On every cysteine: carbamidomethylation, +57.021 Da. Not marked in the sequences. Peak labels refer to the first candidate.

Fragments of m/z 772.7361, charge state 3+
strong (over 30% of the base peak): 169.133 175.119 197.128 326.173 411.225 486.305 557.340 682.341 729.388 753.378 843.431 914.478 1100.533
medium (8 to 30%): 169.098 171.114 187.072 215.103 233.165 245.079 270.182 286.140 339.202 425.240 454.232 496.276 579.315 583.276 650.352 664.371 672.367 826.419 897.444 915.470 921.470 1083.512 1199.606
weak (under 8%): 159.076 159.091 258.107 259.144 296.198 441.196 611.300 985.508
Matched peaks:
| m/z | ion |
|---|---|
| 159.08 | internal AD-CO |
| 169.10 | internal AP |
| 169.13 | internal PV-CO |
| 171.11 | internal VA |
| 175.12 | y1 |
| 187.07 | internal AD |
| 197.13 | internal PV |
| 215.10 | internal VD |
| 258.11 | b3 |
| 259.14 | y2-NH3 |
| 286.14 | internal VDA |
| 296.20 | internal PVV |
| 326.17 | internal PVE |
| 339.20 | internal VAPA |
| 411.23 | internal PVVD |
| 425.24 | internal PVEV |
| 441.20 | internal DPVE |
| 454.23 | b5 |
| 486.31 | y4 |
| 496.28 | internal PVEVA |
| 557.34 | y5 |
| 579.32 | internal PAPVVD |
| 583.28 | b6 |
| 672.37 | y6 |
| 682.34 | b7 |
| 729.39 | y7 |
| 753.38 | b8 |
| 843.43 | y8 |
| 897.44 | y9-NH3 |
| 914.48 | y9 |
| 921.47 | b10 |
| 985.51 | y10 |
| 1083.51 | y11-NH3 |
| 1100.53 | y11 |
| 1199.61 | y12 |
Putative peptide: AADPVEVAPAPVVDAANGDAPLTR (confidence 0.99)
PTMs: none
Molecular formula: C100H162N28O35
Calculated mass: 2315.1757 Da
Bond coverage: 16 of 23
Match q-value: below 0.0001
Precursor neutral mass: 2315.186 Da
Residues whose order the peaks leave open: A1-D3, P4-V5, P9-A10, P11-V12, P21-T23

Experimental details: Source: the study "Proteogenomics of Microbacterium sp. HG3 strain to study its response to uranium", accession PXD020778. The sample material stems from Microbacterium sp. Sample conditions: strain: HG3. Protease for the digest: trypsin. Recorded on Q Exactive HF.